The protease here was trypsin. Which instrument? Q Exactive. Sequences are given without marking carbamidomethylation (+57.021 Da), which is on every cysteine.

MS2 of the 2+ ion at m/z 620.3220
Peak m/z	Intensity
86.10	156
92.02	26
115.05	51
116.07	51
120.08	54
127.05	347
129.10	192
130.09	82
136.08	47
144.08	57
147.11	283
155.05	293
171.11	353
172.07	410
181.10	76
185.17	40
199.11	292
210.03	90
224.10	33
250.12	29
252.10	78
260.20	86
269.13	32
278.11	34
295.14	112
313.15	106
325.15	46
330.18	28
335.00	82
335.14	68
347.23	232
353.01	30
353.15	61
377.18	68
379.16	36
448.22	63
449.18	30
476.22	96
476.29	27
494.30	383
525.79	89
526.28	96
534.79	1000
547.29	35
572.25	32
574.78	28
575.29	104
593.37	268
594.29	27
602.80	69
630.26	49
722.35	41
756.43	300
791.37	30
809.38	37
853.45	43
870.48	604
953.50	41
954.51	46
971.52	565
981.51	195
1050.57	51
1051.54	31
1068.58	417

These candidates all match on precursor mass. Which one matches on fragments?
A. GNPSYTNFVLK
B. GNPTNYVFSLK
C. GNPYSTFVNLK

The answer is B, GNPTNYVFSLK. Match counts for b and y ions: 7 for A, 12 for B and 7 for C.

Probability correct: 99%
Ion assignments: y(9)++ at 534.79; y(7) at 870.48; y(8) at 971.52; y(9) at 1068.58; b(2) at 172.07; y(4) at 494.30; internal PT-CO at 171.11; y(6) at 756.43; b(2)-NH3 at 155.05; internal PT at 199.11; y(1) at 147.11; y(5) at 593.37; y(3) at 347.23; y(1)-H2O at 129.10; immonium L/I at 86.10; internal NPT-H2O at 295.14; internal NPT at 313.15; internal PTNYV at 575.29; y(9)-NH3++ at 526.28; internal PTNY at 476.22; y(9)-H2O++ at 525.79; y(2) at 260.20; y(1)-NH3 at 130.09; b(3)-NH3 at 252.10; internal PT-H2O at 181.10; internal NYV at 377.18; b(4)-NH3 at 353.15; a(2) at 144.08; immonium F at 120.08; y(9)-H2O at 1050.57; b(6)-NH3 at 630.26; immonium Y at 136.08; y(7)-NH3 at 853.45; internal TNY at 379.16; internal NY at 278.11; b(3) at 269.13; y(9)-NH3 at 1051.54; internal NY-CO at 250.12; y(4)-H2O at 476.29